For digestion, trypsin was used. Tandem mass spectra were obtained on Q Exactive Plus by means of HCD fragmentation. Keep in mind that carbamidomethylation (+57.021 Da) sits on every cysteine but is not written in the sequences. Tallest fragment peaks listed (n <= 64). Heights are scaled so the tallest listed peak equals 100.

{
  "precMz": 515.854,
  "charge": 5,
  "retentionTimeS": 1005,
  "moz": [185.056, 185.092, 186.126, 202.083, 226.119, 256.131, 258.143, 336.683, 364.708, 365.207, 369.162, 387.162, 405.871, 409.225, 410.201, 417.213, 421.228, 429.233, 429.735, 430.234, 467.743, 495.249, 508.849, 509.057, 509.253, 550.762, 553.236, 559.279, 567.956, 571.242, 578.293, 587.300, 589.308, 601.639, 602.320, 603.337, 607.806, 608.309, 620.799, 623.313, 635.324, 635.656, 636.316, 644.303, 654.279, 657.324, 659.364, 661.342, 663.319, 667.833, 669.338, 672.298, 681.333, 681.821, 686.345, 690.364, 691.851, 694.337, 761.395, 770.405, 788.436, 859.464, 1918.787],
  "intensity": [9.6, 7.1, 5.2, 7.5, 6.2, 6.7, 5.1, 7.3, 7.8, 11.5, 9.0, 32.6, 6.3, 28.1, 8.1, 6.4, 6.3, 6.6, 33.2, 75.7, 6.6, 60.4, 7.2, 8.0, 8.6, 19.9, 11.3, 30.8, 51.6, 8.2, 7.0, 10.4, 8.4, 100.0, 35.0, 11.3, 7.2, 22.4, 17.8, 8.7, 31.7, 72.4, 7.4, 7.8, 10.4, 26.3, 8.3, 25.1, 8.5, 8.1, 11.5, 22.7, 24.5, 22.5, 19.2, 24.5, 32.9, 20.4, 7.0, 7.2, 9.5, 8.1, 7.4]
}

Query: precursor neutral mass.
Taking the proton mass 1.00728 off the m/z and then multiplying by 5 gives 2574.234 Da.

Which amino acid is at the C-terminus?
Arginine (R).

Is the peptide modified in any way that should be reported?
None to report.

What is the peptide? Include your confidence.
DDRPSTTTYRPAPQGDRPFNQR [99%]

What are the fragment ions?
185.092 internal PS | 226.119 internal PQ | 387.162 b3 | 409.225 y6²⁺ | 495.249 y8²⁺ | 550.762 y9-NH3²⁺ | 553.236 b5-H2O | 559.279 y9²⁺ | 567.956 y14³⁺ | 571.242 b5 | 601.639 y15³⁺ | 607.806 y10²⁺ | 635.324 y16³⁺ | 644.303 a6 | 654.279 b6-H2O | 661.342 y5 | 672.298 b6 | 681.333 b12²⁺ | 691.851 y12²⁺ | 761.395 y13-NH3²⁺

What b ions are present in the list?
b3, b5, b6 and b12.

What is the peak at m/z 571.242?
That's b5 at m/z 571.242, in other words the first 5 residues (DDRPS), charge 1+.